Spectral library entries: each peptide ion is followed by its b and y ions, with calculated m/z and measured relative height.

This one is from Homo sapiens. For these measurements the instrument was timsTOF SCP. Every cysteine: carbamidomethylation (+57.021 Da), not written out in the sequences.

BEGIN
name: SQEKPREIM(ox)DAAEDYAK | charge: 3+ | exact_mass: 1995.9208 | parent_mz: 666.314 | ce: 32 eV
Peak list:
345.140, 83 (b3) / 381.213, 100 (y3) / 496.240, 54 (y4) / 558.279, 43 (b9(2+)) / 625.283, 57 (y5) / 651.311, 71 (b11(2+)) / 696.320, 57 (y6) / 762.854, 79 (y13(2+)) /
808.865, 91 (b14(2+)) / 826.901, 55 (y14(2+)) / 882.384, 32 (y8) / 891.422, 81 (y15(2+))
END

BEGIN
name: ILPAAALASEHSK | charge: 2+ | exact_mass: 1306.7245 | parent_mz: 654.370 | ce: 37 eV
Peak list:
371.204, 66 (y3) / 395.265, 47 (b4) / 466.302, 58 (b5) / 500.246, 48 (y4) / 537.340, 47 (b6) / 587.278, 65 (y5) / 650.424, 42 (b7) / 658.315, 100 (y6) /
721.461, 13 (b8) / 771.400, 50 (y7) / 842.437, 25 (y8) / 913.474, 47 (y9) / 984.511, 31 (y10) / 1081.564, 40 (y11)
END

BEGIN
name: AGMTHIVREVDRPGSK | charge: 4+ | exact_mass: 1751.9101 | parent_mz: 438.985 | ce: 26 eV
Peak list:
260.106, 54 (b3) / 361.154, 82 (b4) / 388.219, 23 (y4) / 498.213, 44 (b5) / 522.283, 35 (y9(2+)) / 544.320, 70 (y5) / 571.817, 32 (y10(2+)) / 605.306, 67 (b11(2+)) /
628.359, 100 (y11(2+)) / 659.347, 12 (y6) / 683.356, 63 (b12(2+)) / 696.889, 86 (y12(2+)) / 747.413, 67 (y13(2+)) / 758.416, 38 (y7) / 887.458, 33 (y8)
END

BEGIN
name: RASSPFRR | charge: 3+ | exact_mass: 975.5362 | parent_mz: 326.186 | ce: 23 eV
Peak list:
288.174, 24 (y4(2+)) / 315.178, 45 (b3) / 331.220, 29 (y2) / 331.690, 60 (y5(2+)) / 375.206, 21 (y6(2+)) / 402.210, 100 (b4) / 410.725, 50 (y7(2+)) / 478.288, 79 (y3) /
575.341, 33 (y4) / 646.331, 36 (b6) / 749.405, 31 (y6)
END

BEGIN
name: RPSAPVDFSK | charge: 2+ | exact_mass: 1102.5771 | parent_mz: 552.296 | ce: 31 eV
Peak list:
234.145, 52 (y2) / 341.193, 44 (b3) / 381.213, 59 (y3) / 412.230, 63 (b4) / 496.240, 25 (y4) / 509.283, 20 (b5) / 595.309, 35 (y5) / 608.352, 60 (b6) /
692.361, 94 (y6) / 723.378, 53 (b7) / 763.398, 53 (y7) / 850.430, 29 (y8) / 870.447, 100 (b8) / 947.483, 25 (y9) / 957.479, 28 (b9)
END

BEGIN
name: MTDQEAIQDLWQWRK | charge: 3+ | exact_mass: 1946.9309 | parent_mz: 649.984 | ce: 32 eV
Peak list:
303.214, 27 (y2) / 489.293, 49 (y3) / 605.224, 64 (b5) / 617.352, 68 (y4) / 636.846, 81 (y9(2+)) / 672.365, 81 (y10(2+)) / 736.886, 62 (y11(2+)) / 800.915, 73 (y12(2+)) /
858.429, 100 (y13(2+)) / 901.420, 81 (b14(2+)) / 908.952, 67 (y14(2+)) / 916.515, 69 (y6) / 917.403, 33 (b8) / 1031.542, 30 (y7)
END

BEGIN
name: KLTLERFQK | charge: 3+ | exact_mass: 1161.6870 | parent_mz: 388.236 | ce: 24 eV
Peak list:
275.171, 14 (y2) / 371.235, 34 (b6(2+)) / 410.737, 59 (y6(2+)) / 461.261, 76 (y7(2+)) / 517.803, 100 (y8(2+)) / 578.341, 45 (y4) / 585.361, 36 (b5) / 707.383, 46 (y5) /
820.468, 38 (y6) / 921.515, 25 (y7)
END

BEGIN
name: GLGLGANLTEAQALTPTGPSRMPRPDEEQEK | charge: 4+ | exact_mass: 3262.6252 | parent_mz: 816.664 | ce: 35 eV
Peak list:
469.277, 82 (b6) / 696.404, 59 (b8) / 927.444, 76 (y16(2+)) / 997.531, 36 (b11) / 1030.480, 86 (y8) / 1034.510, 55 (y18(2+)) / 1070.029, 100 (y19(2+)) / 1414.674, 45 (y11)
END

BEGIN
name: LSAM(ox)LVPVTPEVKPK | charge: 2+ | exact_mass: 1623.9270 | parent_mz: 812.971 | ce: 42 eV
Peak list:
272.160, 38 (b3) / 372.261, 52 (y3) / 419.196, 100 (b4) / 471.329, 44 (y4) / 532.280, 49 (b5) / 631.348, 82 (b6) / 697.424, 21 (y6) / 728.401, 33 (b7) /
827.470, 32 (b8) / 994.593, 90 (y9) / 1093.662, 5 (y10) / 1206.746, 14 (y11)
END

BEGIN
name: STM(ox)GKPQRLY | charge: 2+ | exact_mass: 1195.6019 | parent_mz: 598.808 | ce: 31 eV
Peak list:
295.165, 58 (y2) / 393.144, 53 (b4) / 451.266, 24 (y3) / 521.239, 42 (b5) / 618.292, 26 (b6) / 676.378, 100 (y5) / 804.473, 43 (y6) / 861.494, 42 (y7) /
1008.530, 52 (y8)
END

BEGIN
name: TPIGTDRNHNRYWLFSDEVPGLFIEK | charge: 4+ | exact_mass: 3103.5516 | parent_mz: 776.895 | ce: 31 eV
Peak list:
402.237, 100 (y7(2+)) / 451.771, 59 (y8(2+)) / 536.308, 45 (y4) / 706.413, 41 (y6) / 803.466, 38 (y7) / 806.392, 61 (b13(2+)) / 1102.019, 21 (b18(2+))
END

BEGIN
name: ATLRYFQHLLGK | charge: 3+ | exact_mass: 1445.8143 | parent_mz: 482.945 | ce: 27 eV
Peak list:
317.218, 67 (y3) / 430.302, 77 (y4) / 442.277, 77 (b4) / 509.267, 76 (b8(2+)) / 565.809, 100 (b9(2+)) / 567.361, 50 (y5) / 605.341, 39 (b5) / 637.872, 74 (y10(2+)) /
688.396, 21 (y11(2+)) / 752.409, 43 (b6) / 880.468, 23 (b7)
END